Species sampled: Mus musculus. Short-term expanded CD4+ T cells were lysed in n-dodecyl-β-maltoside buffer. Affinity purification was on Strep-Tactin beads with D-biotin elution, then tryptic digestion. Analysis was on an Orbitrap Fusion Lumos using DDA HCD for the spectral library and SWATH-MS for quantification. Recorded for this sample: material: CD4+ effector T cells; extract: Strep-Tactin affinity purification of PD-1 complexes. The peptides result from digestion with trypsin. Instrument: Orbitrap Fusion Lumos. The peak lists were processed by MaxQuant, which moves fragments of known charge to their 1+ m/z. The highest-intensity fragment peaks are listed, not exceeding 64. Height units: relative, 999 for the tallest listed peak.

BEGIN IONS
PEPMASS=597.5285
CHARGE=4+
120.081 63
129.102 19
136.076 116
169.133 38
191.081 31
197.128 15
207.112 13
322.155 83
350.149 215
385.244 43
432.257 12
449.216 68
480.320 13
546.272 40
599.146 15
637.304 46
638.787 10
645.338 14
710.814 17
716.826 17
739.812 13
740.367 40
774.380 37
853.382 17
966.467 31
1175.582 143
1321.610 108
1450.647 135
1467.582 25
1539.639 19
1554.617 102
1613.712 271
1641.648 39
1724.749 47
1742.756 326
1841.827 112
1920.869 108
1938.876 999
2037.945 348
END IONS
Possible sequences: {"YWVPVEYEEEEKTEDKEGK": 0.90}
Modified residues: none
Molecular formula: C107H155N23O39
Calculated monoisotopic mass: 2386.0853 Da
Error: -0.1 ppm
Matched intensity: 82%
Cleavages seen: 7 of 18
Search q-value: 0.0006
Protein match: Protein flightless-1 homolog (Flii, Q9JJ28)
Protein positions: 940-958
Order not fixed by the main ion series: Y1-W2, E9-K19
What each peak is: 1321.610 y11 | 1450.647 y12 | 1613.712 y13 | 1742.756 y14 | 1841.827 y15 | 1938.876 y16 | 2037.945 y17 | 350.149 b2 | 449.216 b3 | 546.272 b4 | 645.338 b5 | 774.380 b6 | 129.102 y1-H2O | 716.826 y12-H2O++ | 1724.749 y14-H2O | 1920.869 y16-H2O | 322.155 a2 | 169.133 int(VP-CO) | 197.128 int(VP) | 136.076 Y immonium